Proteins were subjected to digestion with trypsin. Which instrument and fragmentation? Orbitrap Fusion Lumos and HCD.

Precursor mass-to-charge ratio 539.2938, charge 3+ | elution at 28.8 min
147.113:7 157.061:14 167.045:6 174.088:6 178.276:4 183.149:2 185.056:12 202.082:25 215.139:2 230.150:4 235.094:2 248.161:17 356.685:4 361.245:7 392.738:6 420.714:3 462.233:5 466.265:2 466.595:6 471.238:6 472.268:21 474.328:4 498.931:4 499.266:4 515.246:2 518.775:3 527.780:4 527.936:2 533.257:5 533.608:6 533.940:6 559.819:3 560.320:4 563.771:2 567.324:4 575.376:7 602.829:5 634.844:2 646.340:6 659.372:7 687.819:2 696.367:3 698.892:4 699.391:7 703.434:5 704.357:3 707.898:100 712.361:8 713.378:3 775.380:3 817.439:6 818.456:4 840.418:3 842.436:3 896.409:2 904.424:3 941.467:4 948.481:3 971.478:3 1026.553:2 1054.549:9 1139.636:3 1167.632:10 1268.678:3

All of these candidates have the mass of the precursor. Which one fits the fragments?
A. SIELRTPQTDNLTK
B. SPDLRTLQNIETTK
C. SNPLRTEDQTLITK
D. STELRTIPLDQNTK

Final answer: C, SNPLRTEDQTLITK.

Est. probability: 99%
Peaks accounted for: y1 147.113, a2 174.088, b2-NH3 185.056, b2 202.082, internal-TL 215.139, y2-H2O 230.150, y2 248.161, y3 361.245, y12+++ 472.268, y4 474.328, y5 575.376, y10++ 602.829, y11++ 659.372, y12-H2O++ 698.892, y12-NH3++ 699.391, y6 703.434, y12++ 707.898, internal-PLRTED 712.361, y7 818.456, b8-NH3 896.409